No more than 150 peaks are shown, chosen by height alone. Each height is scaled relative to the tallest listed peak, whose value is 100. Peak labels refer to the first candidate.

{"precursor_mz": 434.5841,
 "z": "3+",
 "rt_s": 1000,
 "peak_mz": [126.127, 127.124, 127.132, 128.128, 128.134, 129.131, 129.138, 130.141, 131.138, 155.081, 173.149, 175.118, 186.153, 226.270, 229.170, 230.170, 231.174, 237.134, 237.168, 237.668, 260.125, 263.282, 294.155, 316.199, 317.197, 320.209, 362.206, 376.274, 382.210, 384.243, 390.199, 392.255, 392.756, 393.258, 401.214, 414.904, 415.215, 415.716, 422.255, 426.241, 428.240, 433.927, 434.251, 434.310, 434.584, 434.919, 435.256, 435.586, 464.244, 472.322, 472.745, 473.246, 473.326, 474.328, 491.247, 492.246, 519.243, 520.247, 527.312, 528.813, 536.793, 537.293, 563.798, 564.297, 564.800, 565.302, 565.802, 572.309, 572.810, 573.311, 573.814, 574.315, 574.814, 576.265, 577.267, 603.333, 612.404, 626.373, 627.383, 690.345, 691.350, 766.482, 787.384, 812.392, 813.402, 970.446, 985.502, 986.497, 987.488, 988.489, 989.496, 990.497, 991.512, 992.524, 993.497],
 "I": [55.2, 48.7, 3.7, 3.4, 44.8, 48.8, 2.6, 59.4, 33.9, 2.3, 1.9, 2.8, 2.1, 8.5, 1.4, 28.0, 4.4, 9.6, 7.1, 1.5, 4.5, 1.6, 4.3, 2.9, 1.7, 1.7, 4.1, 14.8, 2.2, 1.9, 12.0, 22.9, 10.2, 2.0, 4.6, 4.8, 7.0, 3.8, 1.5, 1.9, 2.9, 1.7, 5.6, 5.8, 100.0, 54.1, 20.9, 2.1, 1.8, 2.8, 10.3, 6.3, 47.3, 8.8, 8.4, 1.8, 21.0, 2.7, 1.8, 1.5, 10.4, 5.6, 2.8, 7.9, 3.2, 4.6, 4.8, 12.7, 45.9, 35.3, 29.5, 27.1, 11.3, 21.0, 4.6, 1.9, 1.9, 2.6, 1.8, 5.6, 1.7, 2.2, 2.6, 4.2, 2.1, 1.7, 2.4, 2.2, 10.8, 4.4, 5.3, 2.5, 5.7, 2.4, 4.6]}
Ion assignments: 376.274 = y1 +K[+229.1629]; 473.326 = y2 +P; 237.168 = y2++; 392.255 = y5++ +GPR; 390.199 = b1 +[+229.1629]-C[+57.0215]; 519.243 = b2 +E; 576.265 = b3 +G; 415.215 = b5++ +PR; 612.404 = y3-NH3; 766.482 = y5-NH3; 812.392 = b5-NH3; 362.206 = a1; 491.247 = a2; 434.584 = precursor+++; 155.081 = internal-GP; 230.170 = intact tag; 126.127 = reporter; 127.124 = reporter; 127.132 = reporter; 128.128 = reporter; 128.134 = reporter; 129.131 = reporter; 129.138 = reporter; 130.141 = reporter; 131.138 = reporter; 231.174 = intact tag isotope; 237.668 = y2++ isotope; 392.756 = y5++ isotope; 393.258 = y5++ 2nd isotope; 415.716 = b5++ isotope; 434.919 = precursor+++ isotope; 435.256 = precursor+++ 2nd isotope; 435.586 = precursor+++ 3rd isotope; 474.328 = y2 isotope; 492.246 = a2 isotope; 520.247 = b2 isotope; 577.267 = b3 isotope; 813.402 = b5-NH3 isotope
Call: [+229.1629]-C[+57.0215]EGPRPK[+229.1629]
How sure: 0.98
Mass error: -1.7 ppm; Bond coverage: 5 of 6; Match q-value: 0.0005; From protein: YLP motif-containing protein 1 (YLPM1, P49750); Protein's organism: Homo sapiens; Observed mass: 1300.730 Da

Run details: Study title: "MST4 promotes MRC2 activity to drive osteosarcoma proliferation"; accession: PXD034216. The sample under study is from Homo sapiens. Sample details: strain: SaOS-2; material: osteosarcoma cells; tmt mix: MST4 overexpression and empty vector control, three replicates each. Digestion of the proteins employed trypsin. Instrument: Orbitrap Fusion (fragmentation by HCD).